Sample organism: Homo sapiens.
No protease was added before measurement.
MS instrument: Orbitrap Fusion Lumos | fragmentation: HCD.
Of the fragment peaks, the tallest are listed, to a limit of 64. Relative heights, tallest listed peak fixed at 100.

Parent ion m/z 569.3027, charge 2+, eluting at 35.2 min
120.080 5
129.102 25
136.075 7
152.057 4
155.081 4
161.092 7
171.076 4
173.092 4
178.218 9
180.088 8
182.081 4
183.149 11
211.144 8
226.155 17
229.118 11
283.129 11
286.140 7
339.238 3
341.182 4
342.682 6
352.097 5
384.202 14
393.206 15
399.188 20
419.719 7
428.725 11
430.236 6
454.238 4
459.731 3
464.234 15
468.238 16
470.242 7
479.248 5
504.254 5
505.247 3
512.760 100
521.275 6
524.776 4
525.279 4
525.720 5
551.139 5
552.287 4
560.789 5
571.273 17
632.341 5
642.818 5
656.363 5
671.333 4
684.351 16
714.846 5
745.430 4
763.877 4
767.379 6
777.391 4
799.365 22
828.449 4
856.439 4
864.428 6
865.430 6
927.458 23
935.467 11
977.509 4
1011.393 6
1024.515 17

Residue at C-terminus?
Residue: alanine (A).

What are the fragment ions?
161.092 = y2 | 521.275 = y5 | 799.365 = y7 | 927.458 = y8 | 464.234 = y8^2+ | 1024.515 = y9 | 512.760 = y9^2+ | 211.144 = b2 | 339.238 = b3 | 745.430 = b6 | 977.509 = b8 | 524.776 = b9^2+ | 504.254 = y5-NH3 | 183.149 = a2 | 560.789 = parent-NH3^2+ | 226.155 = internal PK | 341.182 = internal PKD | 632.341 = internal PKDYK | 136.075 = immonium Y | 525.279 = b9^2+ 13C

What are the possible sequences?
- IPKDYKTMAA (99%)

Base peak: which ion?
m/z 512.760 is labelled y9^2+, which refers to the last 9 residues (PKDYKTMAA), charge 2+.

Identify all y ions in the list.
y2, y5, y7, y8 and y9.

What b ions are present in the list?
b2, b3, b6, b8 and b9.

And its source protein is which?
cAMP-dependent protein kinase type I-alpha regulatory subunit (PRKAR1A, P10644), residues 118 to 127.